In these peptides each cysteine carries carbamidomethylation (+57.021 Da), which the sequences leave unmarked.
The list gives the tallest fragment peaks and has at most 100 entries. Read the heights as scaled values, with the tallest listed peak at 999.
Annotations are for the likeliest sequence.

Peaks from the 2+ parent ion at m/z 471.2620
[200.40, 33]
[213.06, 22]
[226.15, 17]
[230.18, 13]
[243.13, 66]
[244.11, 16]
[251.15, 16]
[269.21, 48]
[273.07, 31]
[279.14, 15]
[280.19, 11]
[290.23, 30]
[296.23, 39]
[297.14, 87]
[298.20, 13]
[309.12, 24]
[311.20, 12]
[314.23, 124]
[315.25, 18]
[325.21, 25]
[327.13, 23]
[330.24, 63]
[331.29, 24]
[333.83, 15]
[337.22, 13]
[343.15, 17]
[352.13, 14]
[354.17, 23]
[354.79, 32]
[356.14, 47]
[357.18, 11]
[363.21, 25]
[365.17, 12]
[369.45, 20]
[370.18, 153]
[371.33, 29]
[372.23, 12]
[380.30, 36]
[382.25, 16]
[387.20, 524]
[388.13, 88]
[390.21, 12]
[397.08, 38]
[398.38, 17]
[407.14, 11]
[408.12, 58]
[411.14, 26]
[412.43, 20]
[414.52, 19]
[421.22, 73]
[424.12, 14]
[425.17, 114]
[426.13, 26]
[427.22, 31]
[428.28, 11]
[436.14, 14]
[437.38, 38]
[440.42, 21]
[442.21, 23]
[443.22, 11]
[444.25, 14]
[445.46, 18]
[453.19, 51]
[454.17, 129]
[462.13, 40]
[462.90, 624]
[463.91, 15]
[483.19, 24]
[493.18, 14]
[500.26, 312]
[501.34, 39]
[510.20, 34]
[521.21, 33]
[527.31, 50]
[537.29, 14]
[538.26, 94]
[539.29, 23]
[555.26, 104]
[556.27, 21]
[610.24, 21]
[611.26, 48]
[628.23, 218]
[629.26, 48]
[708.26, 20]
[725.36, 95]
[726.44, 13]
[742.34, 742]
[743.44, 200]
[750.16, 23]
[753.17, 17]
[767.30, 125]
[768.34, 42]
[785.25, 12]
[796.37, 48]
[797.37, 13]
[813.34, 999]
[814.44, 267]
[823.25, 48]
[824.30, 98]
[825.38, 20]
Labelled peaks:
* 290.23 = y2 +DR
* 387.20 = y3 +P
* 500.26 = y4 +L
* 628.23 = y5 +Q
* 742.34 = y6 +N
* 813.34 = y7 +A
* 314.23 = b3 +KAN
* 442.21 = b4 +Q
* 555.26 = b5 +L
* 767.30 = b7 +PD
* 273.07 = y2-17
* 370.18 = y3-17
* 483.19 = y4-17
* 610.24 = y5-18
* 611.26 = y5-17
* 725.36 = y6-17
* 796.37 = y7-17
* 297.14 = b3-17
* 425.17 = b4-17
* 538.26 = b5-17
* 527.31 = a5
* 371.33 = y3-17 M+1
* 388.13 = y3 M+1
* 426.13 = b4-17 M+1
* 501.34 = y4 M+1
* 539.29 = b5-17 M+1
* 556.27 = b5 M+1
* 629.26 = y5 M+1
* 726.44 = y6-17 M+1
* 743.44 = y6 M+1
* 768.34 = b7 M+1
* 797.37 = y7-17 M+1
* 814.44 = y7 M+1
Ranked matches:
1. KANQLPDR, 0.99
Calculated mass: 940.5090 Da; Taxon: Bacillus subtilis; Order not shown by the fragments: none

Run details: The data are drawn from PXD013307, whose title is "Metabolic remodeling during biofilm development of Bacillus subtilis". Sample species: Bacillus subtilis subsp. subtilis NCIB 3610 = ATCC 6051 = DSM 10. Sample details: strain: NCIB 3610; material: pellicle biofilm cells; time: 32 h. The peptides result from digestion with trypsin. Fragmentation used: HCD. The fragment scans are low resolution (about ±0.5 m/z).